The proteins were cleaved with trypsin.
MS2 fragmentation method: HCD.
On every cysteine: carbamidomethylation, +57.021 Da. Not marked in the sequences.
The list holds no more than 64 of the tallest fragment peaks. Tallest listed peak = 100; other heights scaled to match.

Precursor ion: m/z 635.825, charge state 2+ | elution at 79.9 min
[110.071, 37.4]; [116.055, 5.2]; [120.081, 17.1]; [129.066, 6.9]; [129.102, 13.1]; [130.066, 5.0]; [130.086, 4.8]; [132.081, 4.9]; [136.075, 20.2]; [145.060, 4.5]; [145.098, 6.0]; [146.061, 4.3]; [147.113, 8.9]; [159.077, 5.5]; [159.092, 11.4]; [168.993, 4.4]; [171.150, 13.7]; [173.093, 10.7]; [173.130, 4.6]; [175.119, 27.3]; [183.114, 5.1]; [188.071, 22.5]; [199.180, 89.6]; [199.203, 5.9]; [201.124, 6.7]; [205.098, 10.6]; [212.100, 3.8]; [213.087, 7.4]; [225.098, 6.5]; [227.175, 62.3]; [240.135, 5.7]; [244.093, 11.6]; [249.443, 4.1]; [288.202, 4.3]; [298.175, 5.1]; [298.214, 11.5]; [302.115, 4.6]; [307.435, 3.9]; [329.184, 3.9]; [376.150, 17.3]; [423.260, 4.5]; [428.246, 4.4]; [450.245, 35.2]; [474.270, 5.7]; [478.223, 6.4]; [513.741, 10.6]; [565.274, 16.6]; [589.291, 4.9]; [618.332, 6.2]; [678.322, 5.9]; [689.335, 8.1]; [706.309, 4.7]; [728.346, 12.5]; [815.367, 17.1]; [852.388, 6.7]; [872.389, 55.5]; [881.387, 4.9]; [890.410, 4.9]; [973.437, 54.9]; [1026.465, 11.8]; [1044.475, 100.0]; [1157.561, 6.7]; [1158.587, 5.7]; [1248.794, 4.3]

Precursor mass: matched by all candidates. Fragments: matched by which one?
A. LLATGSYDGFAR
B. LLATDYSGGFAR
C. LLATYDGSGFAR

A (LLATGSYDGFAR). Matched b and y fragment ions: 10 for A, 8 for B and 8 for C.

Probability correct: 0.99
Annotated peaks:
* 1044.475 = y10
* 199.180 = a2
* 227.175 = b2
* 872.389 = y8
* 973.437 = y9
* 450.245 = y4
* 175.119 = y1
* 136.075 = Y immonium
* 815.367 = y7
* 120.081 = F immonium
* 565.274 = y5
* 1026.465 = y10-H2O
* 298.214 = b3
* 173.093 = internal AT
* 205.098 = internal GF
* 513.741 = y10-H2O^2+
* 1157.561 = y11
* 145.098 = internal AT-CO
* 159.077 = internal TG
* 145.060 = internal GS